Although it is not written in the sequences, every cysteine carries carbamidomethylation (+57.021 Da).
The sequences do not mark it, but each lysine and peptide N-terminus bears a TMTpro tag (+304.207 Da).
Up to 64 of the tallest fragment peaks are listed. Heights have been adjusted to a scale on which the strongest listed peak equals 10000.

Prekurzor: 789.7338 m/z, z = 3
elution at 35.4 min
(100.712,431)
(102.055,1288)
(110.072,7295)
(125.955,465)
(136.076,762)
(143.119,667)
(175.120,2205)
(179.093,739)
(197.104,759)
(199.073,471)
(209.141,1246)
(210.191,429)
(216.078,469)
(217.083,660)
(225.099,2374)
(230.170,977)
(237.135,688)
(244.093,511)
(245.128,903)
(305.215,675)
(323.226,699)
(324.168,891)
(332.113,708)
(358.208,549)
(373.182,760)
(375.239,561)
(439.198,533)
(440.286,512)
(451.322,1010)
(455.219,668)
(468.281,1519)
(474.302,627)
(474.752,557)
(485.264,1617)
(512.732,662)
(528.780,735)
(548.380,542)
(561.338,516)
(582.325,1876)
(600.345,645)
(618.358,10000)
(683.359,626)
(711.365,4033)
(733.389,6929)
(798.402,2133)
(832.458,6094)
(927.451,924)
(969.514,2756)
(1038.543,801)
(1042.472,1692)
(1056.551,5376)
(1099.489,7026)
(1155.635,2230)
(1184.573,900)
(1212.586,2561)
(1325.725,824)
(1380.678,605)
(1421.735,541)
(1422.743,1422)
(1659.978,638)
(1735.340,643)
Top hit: YNESEDGLVSHVDGSVISR (almost certain)
Monoisotopic mass: 2366.1675 Da | Precursor error: +5.1 ppm | Intensity explained: 87% | Bond coverage: 17 of 18 | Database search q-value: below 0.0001 | Protein: Nectin-3 (Nectin3, Q9JLB9) | Protein's organism: Mus musculus | Residues the ladder does not order: I17-S18
Fragment assignments:
(100.712,431) ?
(102.055,1288) imm(E)
(110.072,7295) imm(H)
(125.955,465) ?
(136.076,762) imm(Y)
(143.119,667) ?
(175.120,2205) y1
(179.093,739) ?
(197.104,759) int SH-CO
(199.073,471) int ES-H2O
(209.141,1246) int HV-CO
(210.191,429) ?
(216.078,469) ?
(217.083,660) int ES
(225.099,2374) int SH
(230.170,977) ?
(237.135,688) int HV
(244.093,511) int NE
(245.128,903) y2-NH3
(305.215,675) intact tag
(323.226,699) ?
(324.168,891) int VSH
(332.113,708) int SED
(358.208,549) y3-NH3
(373.182,760) ?
(375.239,561) y3
(439.198,533) int SHVD
(440.286,512) a1
(451.322,1010) ?
(455.219,668) ?
(468.281,1519) b1
(474.302,627) y4
(474.752,557) ?
(485.264,1617) y9^2
(512.732,662) ?
(528.780,735) y10^2
(548.380,542) ?
(561.338,516) y5
(582.325,1876) b2
(600.345,645) y6-H2O
(618.358,10000) y6
(683.359,626) ?
(711.365,4033) b3
(733.389,6929) y7
(798.402,2133) b4
(832.458,6094) y8
(927.451,924) b5
(969.514,2756) y9
(1038.543,801) y10-H2O
(1042.472,1692) b6
(1056.551,5376) y10
(1099.489,7026) b7
(1155.635,2230) y11
(1184.573,900) ?
(1212.586,2561) b8
(1325.725,824) y13
(1380.678,605) b10-H2O
(1421.735,541) ?
(1422.743,1422) y14-H2O
(1659.978,638) ?
(1735.340,643) ?

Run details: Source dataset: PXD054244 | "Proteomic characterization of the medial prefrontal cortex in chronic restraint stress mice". The sample analysed here came from Mus musculus. Sample conditions: material: medial prefrontal cortex. Proteolysis: trypsin. The instrument used was Orbitrap Fusion Lumos.